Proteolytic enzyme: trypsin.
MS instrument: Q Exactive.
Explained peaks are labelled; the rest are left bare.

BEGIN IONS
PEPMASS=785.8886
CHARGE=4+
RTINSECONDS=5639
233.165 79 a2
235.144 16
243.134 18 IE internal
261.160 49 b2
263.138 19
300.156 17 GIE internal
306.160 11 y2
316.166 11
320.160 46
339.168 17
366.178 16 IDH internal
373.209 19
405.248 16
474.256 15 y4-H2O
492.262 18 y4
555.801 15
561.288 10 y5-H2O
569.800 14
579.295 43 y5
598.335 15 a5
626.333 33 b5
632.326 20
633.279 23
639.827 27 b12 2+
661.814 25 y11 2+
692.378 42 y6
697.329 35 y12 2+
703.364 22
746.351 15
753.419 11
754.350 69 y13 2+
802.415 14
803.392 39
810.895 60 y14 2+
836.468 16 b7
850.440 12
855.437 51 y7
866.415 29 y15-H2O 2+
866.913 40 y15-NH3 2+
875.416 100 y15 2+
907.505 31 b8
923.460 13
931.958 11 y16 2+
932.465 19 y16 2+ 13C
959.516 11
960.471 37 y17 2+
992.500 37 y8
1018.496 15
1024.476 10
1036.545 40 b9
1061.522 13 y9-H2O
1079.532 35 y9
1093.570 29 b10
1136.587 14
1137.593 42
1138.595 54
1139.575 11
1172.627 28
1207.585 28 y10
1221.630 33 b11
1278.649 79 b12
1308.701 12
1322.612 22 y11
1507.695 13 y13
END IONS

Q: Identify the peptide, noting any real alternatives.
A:
#1 LFIDHPLAEGQGIELNADQSHYLSSVMR: firm, 99%

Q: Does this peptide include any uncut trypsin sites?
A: Zero missed sites.